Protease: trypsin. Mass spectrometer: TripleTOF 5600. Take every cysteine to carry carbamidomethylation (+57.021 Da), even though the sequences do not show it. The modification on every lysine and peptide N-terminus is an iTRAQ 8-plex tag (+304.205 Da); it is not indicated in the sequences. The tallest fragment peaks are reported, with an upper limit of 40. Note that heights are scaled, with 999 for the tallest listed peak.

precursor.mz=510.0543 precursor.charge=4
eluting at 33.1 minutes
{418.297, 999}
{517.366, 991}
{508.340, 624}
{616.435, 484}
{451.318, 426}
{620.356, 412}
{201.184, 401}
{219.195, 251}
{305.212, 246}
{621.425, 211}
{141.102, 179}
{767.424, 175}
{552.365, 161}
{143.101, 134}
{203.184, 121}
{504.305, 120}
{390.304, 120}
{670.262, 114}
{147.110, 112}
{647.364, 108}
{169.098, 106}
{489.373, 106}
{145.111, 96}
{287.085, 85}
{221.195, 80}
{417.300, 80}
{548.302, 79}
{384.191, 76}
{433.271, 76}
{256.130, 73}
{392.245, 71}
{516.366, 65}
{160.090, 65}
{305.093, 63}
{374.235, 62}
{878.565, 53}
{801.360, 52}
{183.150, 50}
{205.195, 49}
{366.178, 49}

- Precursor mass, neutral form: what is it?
  Neutral mass: 2036.188 Da; formula: (m/z − 1.00728) × 4.

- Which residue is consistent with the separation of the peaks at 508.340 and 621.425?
  It works out to 113.085, which fits leucine or isoleucine (L/I) (residue mass 113.084).

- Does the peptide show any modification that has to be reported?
  No, there is none to report.

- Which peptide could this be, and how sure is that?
  LVVPASQCGSLIGK
Assignment confidence: very high

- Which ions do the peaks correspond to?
  451.318  y1
508.340  y2
621.425  y3
878.565  y6
418.297  b1
517.366  b2
616.435  b3
390.304  a1
489.373  a2
141.102  int PA-CO
169.098  int PA
256.130  int PAS
305.093  int CGS
384.191  int PASQ
305.212  whole tag

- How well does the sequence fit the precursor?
  The expected m/z is 510.0551, making the error -1.6 ppm.

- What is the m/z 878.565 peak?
  m/z 878.565 is labelled y6, which refers to the last 6 residues (GSLIGK), charge 1+.

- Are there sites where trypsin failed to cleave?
  None.

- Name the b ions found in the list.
  b1, b2 and b3.